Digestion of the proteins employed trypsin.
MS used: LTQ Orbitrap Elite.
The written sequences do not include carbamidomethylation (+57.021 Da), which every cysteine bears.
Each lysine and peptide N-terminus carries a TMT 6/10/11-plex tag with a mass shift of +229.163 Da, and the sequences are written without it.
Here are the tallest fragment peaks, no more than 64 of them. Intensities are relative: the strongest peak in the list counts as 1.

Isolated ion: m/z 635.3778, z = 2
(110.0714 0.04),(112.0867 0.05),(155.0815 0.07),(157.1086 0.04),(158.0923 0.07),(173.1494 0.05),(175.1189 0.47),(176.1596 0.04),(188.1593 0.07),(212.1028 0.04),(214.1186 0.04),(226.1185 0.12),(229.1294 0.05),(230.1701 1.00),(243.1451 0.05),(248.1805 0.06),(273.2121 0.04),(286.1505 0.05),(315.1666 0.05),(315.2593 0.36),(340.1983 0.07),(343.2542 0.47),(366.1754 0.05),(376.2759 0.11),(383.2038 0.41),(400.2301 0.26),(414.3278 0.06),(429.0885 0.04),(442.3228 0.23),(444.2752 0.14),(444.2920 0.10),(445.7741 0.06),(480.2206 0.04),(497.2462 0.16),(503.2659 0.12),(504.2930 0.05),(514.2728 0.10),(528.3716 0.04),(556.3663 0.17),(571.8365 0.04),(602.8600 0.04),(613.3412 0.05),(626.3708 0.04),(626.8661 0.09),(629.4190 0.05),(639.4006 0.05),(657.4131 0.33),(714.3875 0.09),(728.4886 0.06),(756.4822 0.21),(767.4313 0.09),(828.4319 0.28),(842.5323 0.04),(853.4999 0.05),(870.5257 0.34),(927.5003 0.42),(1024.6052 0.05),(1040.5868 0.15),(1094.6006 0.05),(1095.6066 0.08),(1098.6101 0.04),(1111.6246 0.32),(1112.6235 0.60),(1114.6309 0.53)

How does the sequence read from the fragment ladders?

With a charge of 2+, the precursor at m/z 635.3778 amounts to 1268.741 Da as a neutral molecule.

The y ladder begins at 19.018 (water plus a proton) and is read from the C-terminus:
y1 175.1189: +156.1011 = R
y? 400.2301: +225.1112 = a gap that may be P + Q (this step gives no order)
y? 514.2728: +114.0427 = N
y? 613.3412: +99.0684 = V
y? 714.3875: +101.0463 = T
y? 828.4319: +114.0444 = N
y? 927.5003: +99.0684 = V
Delta mass, final y ion to intact peptide (MH+): 342.25 = L/I with the terminal +229.16

In the b series, reading runs from the N-terminus and begins at a proton (1.007):
b1 343.2542: +342.2469 = L/I with the terminal +229.16
b2 442.3228: +99.0686 = V
b3 556.3663: +114.0435 = N
b4 657.4131: +101.0468 = T
b5 756.4822: +99.0691 = V
b6 870.5257: +114.0435 = N
b8 1024.6052: +154.0795 = a gap that may be G + P (this step gives no order)
Delta (MH+ - H2O - last b): 227.13 = a gap that may be A + R, or L/I + N, or Q + V (this step gives no order)

The complement of y 175.1189 lies 71.03 from b 1024.6052: A

Together the steps give LVNTVN<gap 154.0795>AR, with each open stretch written as its mass. Mass does not tell L from I, so L stands for either.

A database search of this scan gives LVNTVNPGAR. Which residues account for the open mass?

154.0795: PG, 154.074 by calculation
The whole peptide comes to 1268.740 Da, against 1268.741 measured.

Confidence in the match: high
Fragment matches: y1 at 175.1189, y4 at 400.2301, y5 at 514.2728, y6 at 613.3412, y7 at 714.3875, y8 at 828.4319, y9 at 927.5003, b1 at 343.2542, b2 at 442.3228, b3 at 556.3663, b4 at 657.4131, b5 at 756.4822, b6 at 870.5257, b8 at 1024.6052, y1-18 at 157.1086, y1-17 at 158.0923, y2-17 at 229.1294, y3-17 at 286.1505, y4-17 at 383.2038, y5-17 at 497.2462, b4-18 at 639.4006, b6-17 at 853.4999, a1 at 315.2593, a2 at 414.3278, a3 at 528.3716, a4 at 629.4190, a5 at 728.4886, a6 at 842.5323, precursor-18(2+) at 626.3708, precursor-17(2+) at 626.8661, int PG at 155.0815, int NP at 212.1028, int VN at 214.1186, int PGA at 226.1185, int VNT at 315.1666, immonium R-17 at 112.0867, cleaved tag at 230.1701